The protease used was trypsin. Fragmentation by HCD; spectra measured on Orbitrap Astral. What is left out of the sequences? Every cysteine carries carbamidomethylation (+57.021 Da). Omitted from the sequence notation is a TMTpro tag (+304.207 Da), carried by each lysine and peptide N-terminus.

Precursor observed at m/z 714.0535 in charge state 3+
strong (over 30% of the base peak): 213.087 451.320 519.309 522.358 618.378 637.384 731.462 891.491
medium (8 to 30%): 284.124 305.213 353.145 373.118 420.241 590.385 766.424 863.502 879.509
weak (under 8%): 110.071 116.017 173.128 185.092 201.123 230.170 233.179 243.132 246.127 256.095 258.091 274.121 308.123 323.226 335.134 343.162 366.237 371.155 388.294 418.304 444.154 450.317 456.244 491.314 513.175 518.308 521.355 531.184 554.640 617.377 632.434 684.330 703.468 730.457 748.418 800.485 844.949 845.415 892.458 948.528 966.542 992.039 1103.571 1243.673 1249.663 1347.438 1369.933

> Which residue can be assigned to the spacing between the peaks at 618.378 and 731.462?
Delta = 113.084; match: leucine or isoleucine (L/I) (residue mass 113.084).

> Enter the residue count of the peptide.
The peptide is 14 residues long.

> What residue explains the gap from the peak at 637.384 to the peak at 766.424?
They sit 129.040 apart, and that matches glutamate (E) (residue mass 129.043).

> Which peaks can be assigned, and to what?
[(173.128, "internal-SL-CO"), (185.092, "internal-PD-CO"), (201.123, "internal-SL"), (213.087, "internal-PD"), (243.132, "internal-LE"), (246.127, "internal-IC-CO"), (258.091, "internal-CP"), (274.121, "internal-IC"), (284.124, "internal-PDA"), (305.213, "tag ion"), (371.155, "internal-PDAS"), (373.118, "internal-CPD"), (420.241, "b(1)"), (444.154, "internal-CPDA"), (451.320, "y(1)"), (491.314, "a(2)"), (519.309, "b(2)"), (522.358, "y(2)"), (590.385, "a(3)"), (618.378, "b(3)"), (637.384, "y(3)"), (703.468, "a(4)"), (731.462, "b(4)"), (748.418, "y(4)-H2O"), (766.424, "y(4)"), (863.502, "a(5)"), (879.509, "y(5)"), (891.491, "b(5)"), (948.528, "y(6)-H2O"), (966.542, "y(6)"), (1103.571, "b(7)"), (1249.663, "y(9)")]

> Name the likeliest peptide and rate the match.
DVVICPDASLEDAK (prob. 0.99)

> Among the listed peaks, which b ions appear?
b1, b2, b3, b4, b5 and b7.

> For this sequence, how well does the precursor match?
The error is +0.4 ppm relative to the theoretical m/z of 714.0532.

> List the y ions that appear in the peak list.
y1, y2, y3, y4, y5, y6 and y9.